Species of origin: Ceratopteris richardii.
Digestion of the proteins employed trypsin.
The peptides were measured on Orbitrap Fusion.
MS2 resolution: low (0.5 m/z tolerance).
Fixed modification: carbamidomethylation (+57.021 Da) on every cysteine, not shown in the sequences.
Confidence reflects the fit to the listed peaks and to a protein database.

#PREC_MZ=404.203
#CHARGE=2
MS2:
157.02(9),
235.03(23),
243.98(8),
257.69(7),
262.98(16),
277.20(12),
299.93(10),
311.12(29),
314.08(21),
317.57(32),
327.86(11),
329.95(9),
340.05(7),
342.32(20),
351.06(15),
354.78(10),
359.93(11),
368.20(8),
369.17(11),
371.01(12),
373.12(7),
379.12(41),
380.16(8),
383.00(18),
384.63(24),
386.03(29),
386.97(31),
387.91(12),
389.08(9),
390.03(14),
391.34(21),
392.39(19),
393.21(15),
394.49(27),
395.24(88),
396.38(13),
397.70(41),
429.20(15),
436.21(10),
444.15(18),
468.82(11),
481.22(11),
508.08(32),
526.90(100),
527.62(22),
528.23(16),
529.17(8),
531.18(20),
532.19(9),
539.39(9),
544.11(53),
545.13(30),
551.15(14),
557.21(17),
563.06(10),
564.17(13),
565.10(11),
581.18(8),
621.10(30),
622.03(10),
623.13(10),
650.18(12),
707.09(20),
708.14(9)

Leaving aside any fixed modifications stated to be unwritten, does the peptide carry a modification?
No reportable modification.

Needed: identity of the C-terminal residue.
Arginine, written R.

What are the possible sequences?
ADLEFGR
Conf.: 90%
Runners-up: none

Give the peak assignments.
157.02 → y1-H2O+
299.93 → b3+
379.12 → y3+
380.16 → y3+ 13C
395.24 → precursor-H2O++
429.20 → b4+
508.08 → y4+
621.10 → y5+
622.03 → y5+ 13C

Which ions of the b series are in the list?
b3 and b4.

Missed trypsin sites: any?
No missed cleavages.

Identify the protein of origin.
Lipoxygenase (KP509_04G084600, A0A8T2V200), residues 328 to 334.